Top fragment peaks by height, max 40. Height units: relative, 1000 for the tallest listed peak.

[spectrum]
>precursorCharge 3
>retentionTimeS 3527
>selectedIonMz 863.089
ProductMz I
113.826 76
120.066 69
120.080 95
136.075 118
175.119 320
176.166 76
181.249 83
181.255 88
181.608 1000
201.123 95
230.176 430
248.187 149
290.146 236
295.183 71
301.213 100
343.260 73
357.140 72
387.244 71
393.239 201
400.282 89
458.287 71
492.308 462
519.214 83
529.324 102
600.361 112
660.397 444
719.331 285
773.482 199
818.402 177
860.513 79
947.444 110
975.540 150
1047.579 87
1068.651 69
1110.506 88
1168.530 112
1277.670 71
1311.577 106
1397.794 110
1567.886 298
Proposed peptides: {"(+229.16)-YVPALSDATEGSGYEVSINDDR": 0.99}
Molecular formula: C108[13C]4H172N27[15N]O42 | Share of listed intensity explained: 47% | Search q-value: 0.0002 | Neutral mass: 2586.245 Da | Order taken from the database: P3-A4, A8-E10, G11-G13, S17-I18, N19-D20
Peak annotations: y(1)+ 175.119, y(2)+ 290.146, y(4)+ 519.214, y(6)+ 719.331, y(7)+ 818.402, y(8)+ 947.444, y(9)+ 1110.506, y(12)+ 1311.577, b(1)+ 393.239, b(2)+ 492.308, b(4)+ 660.397, b(5)+ 773.482, b(6)+ 860.513, b(7)+ 975.540, internal LS 201.123, immonium Y 136.075

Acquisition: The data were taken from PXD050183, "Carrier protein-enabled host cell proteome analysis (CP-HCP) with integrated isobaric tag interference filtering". Taxon: Escherichia coli. The sample: strain: DH5-alpha; material: cell lysate digest; medium: LB broth. The proteins underwent trypsin digestion. Fragmentation was carried out by HCD, with Orbitrap Fusion as the instrument.